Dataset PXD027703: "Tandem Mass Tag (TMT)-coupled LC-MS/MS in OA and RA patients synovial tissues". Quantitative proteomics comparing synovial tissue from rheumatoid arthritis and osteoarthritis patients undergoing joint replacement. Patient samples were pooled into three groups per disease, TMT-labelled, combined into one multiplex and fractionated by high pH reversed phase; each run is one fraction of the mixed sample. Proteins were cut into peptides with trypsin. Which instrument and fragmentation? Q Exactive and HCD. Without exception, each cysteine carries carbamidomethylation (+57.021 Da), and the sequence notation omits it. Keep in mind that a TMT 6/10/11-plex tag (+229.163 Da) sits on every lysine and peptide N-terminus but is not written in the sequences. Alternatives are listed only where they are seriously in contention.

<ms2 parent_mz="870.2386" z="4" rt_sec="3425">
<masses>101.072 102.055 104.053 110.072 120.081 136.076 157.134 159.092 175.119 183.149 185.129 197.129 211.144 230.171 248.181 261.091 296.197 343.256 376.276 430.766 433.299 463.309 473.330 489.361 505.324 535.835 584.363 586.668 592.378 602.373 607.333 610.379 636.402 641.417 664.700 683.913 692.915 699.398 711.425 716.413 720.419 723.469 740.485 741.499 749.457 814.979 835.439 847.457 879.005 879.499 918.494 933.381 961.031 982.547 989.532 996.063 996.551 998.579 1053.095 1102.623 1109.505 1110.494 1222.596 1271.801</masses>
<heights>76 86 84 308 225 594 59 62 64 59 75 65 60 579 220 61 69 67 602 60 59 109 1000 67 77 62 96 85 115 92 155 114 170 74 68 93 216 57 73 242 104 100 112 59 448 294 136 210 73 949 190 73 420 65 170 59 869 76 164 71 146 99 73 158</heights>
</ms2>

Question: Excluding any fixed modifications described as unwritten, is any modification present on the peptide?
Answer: None to report.

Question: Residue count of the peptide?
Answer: A total of 27 residues.

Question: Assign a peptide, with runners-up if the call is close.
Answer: SGEKPLLGGSLMEYAILSAIAAMNEPK
Estimated probability: 0.99

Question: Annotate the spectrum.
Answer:
102.055: imm. E
104.053: imm. M
136.076: imm. Y
157.134: AI-CO internal
183.149: PL-CO internal
185.129: AI internal
211.144: PL internal
230.171: intact tag
261.091: ME internal
376.276: y1
430.766: b4++
473.330: y2
535.835: b6++
584.363: y3-H2O
592.378: b7++
602.373: y3
683.913: b10-H2O++
692.915: b10++
716.413: y4
749.457: b11++
814.979: b12++
847.457: y5
879.499: b13++
918.494: y6
961.031: b14++
989.532: y7
996.551: b15++
1053.095: b16++
1102.623: y8

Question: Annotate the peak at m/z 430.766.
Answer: m/z 430.766: b4++, the first 4 residues (SGEK), charge 2+.

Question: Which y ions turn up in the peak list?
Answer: y1, y2, y3, y4, y5, y6, y7 and y8.

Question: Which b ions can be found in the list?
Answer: b4, b6, b7, b10, b11, b12, b13, b14, b15 and b16.

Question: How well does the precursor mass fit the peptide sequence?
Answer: Calculation gives m/z 870.2381, hence an error of +0.6 ppm.